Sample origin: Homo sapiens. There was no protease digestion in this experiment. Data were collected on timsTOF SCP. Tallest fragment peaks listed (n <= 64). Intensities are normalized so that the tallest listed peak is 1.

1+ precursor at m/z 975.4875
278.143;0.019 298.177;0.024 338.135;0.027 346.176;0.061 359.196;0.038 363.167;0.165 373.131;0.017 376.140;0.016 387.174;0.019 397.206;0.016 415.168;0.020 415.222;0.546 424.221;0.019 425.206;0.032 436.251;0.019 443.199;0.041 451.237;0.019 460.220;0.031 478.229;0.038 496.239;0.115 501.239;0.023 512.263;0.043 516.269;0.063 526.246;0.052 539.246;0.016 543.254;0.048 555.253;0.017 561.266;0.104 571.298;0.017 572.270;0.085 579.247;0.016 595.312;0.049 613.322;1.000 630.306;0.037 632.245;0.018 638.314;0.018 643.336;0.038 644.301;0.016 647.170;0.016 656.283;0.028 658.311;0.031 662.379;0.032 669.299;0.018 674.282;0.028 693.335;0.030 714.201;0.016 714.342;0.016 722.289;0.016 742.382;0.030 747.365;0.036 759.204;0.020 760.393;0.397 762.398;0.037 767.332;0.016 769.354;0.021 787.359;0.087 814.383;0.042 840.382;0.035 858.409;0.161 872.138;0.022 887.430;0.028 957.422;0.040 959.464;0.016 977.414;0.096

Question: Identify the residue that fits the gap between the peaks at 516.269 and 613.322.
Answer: gap=97.053; residue=proline (P); residue mass=97.053

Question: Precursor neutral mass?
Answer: 974.480 Da. Working: subtract the proton mass 1.00728 from the m/z, then multiply by 1.

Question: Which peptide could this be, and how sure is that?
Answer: SQFPTPEAV (prob. 99%)

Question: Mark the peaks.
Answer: 613.322 [y6], 415.222 [y4], 760.393 [y7], 363.167 [b3], 858.409 [b8], 496.239 [PTPEA internal], 561.266 [b5], 787.359 [b7], 516.269 [y5], 346.176 [FPT internal], 595.312 [y6-H2O], 543.254 [b5-H2O], 443.199 [b4-NH3], 840.382 [b8-H2O], 425.206 [PTPE internal], 460.220 [b4], 658.311 [b6], 742.382 [y7-H2O], 769.354 [b7-H2O], 397.206 [y4-H2O]

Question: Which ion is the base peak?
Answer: m/z 613.322 represents y6, namely the last 6 residues (PTPEAV), charge 1+.

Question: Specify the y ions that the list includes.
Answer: y4, y5, y6 and y7.

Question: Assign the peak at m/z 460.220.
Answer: At m/z 460.220 the ion is b4, which denotes the first 4 residues (SQFP), charge 1+.